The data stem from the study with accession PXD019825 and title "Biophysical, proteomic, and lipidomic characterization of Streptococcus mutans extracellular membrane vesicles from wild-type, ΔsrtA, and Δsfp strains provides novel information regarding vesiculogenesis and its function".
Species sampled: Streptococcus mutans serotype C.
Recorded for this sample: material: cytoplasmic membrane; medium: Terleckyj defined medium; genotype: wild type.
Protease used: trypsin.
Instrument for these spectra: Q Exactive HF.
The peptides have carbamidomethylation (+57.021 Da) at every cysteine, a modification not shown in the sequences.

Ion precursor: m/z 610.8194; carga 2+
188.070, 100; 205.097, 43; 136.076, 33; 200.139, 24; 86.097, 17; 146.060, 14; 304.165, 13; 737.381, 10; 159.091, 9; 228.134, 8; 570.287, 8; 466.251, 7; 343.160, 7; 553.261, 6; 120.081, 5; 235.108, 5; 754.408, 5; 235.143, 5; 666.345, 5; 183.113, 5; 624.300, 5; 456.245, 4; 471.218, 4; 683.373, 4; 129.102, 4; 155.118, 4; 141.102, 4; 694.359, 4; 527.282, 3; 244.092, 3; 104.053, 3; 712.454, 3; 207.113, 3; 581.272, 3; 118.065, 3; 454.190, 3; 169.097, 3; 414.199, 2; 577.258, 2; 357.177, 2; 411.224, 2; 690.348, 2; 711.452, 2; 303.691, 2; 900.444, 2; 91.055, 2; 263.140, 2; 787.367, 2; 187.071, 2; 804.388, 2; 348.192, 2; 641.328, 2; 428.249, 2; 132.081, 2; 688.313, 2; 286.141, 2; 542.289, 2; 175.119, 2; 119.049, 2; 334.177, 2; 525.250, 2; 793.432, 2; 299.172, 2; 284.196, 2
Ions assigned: {"205.097": "y1", "304.165": "y2", "228.134": "b2", "471.218": "b5", "570.287": "b6", "683.373": "b7", "754.408": "b8", "454.190": "b5-NH3", "553.261": "b6-NH3", "666.345": "b7-NH3", "737.381": "b8-NH3", "900.444": "b9-NH3", "200.139": "a2", "542.289": "a6", "187.071": "int. GE", "207.113": "int. AY-CO", "235.108": "int. AY", "235.143": "int. YV-CO", "244.092": "int. GGE", "263.140": "int. YV", "284.196": "int. VIA", "286.141": "int. GEV", "334.177": "int. AYV", "343.160": "int. GGEV", "348.192": "int. IAY", "357.177": "int. IGGE", "86.097": "imm L/I", "136.076": "imm Y", "159.091": "imm W"}
Interpretation: NIGGEVIAYVW
How sure: 99%
Calculated monoisotopic mass: 1219.6237 Da
Backbone bonds with an ion: 7 of 10
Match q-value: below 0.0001
From protein: Small ribosomal subunit protein uS8 (rpsH, A0AAX1K0X3)
Species: Streptococcus mutans